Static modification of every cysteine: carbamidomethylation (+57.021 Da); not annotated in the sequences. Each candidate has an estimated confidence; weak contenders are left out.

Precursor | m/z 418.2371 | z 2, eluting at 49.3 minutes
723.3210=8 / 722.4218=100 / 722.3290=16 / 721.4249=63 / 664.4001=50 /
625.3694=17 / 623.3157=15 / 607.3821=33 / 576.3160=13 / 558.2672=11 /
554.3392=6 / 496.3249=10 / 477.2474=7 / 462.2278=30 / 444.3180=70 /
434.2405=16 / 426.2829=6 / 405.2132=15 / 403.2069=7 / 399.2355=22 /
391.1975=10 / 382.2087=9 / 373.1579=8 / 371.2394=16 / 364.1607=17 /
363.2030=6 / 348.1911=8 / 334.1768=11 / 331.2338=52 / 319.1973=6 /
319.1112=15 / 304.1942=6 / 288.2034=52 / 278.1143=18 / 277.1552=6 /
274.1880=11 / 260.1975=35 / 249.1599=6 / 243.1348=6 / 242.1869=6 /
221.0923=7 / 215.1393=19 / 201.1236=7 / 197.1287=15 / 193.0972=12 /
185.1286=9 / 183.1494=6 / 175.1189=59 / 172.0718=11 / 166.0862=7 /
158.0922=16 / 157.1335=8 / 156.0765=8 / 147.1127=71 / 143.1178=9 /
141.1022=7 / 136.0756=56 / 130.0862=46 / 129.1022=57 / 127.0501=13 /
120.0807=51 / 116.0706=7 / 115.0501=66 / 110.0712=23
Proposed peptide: GGGGYLAIK
Probability correct: 99%
Elemental formula: C38H62N10O11
Matched intensity: 53%
Cleavages seen: 7 of 8
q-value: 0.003
Precursor neutral mass: 834.460 Da
Explained peaks:
- 147.1127: y1
- 444.3180: y4
- 115.0501: b2
- 721.4249: y7
- 129.1022: y1-H2O
- 136.0756: imm Y
- 331.2338: y3
- 664.4001: y6
- 130.0862: y1-NH3
- 260.1975: y2
- 607.3821: y5
- 278.1143: int GGY
- 405.2132: int GYLA
- 193.0972: int GY-CO
- 558.2672: b7-H2O
- 172.0718: b3
- 334.1768: int GYL
- 391.1975: int GGYL
- 185.1286: int LA
- 348.1911: int YLA
- 157.1335: int LA-CO
- 221.0923: int GY
- 304.1942: y5^2
- 277.1552: int YL
- 242.1869: y2-H2O
- 249.1599: int YL-CO

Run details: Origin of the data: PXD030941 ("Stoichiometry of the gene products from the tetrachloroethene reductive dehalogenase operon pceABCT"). The digesting enzyme was trypsin. For these measurements the instrument was Orbitrap Exploris 480.